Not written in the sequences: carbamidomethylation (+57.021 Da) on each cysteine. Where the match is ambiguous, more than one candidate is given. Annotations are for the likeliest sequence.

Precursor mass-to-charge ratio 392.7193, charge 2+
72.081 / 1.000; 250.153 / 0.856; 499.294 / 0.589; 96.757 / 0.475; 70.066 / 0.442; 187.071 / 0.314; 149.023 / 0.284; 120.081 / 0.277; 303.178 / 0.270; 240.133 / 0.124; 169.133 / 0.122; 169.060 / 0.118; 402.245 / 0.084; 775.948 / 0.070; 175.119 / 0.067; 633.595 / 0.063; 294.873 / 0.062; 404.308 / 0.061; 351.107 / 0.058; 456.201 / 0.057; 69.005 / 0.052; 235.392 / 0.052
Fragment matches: 175.119 = y1 +R | 303.178 = y2 +Q | 402.245 = y3 +V | 499.294 = y4 +P | 250.153 = y4++ | 187.071 = b2 +EG | 169.060 = b2-H2O | 70.066 = immonium P | 72.081 = immonium V
Ranking:
- EGVPVQR	0.99
Modifications: none
Formula: C33H57N11O11
Theoretical neutral mass: 783.4239 Da
Intensity explained: 68%
Bond coverage: 5 of 6
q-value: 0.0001

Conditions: This sample is of Trichoplax sp. H2 origin. Conditions of this sample: material: whole animals. For digestion, trypsin was used. These are HCD spectra acquired on Q Exactive.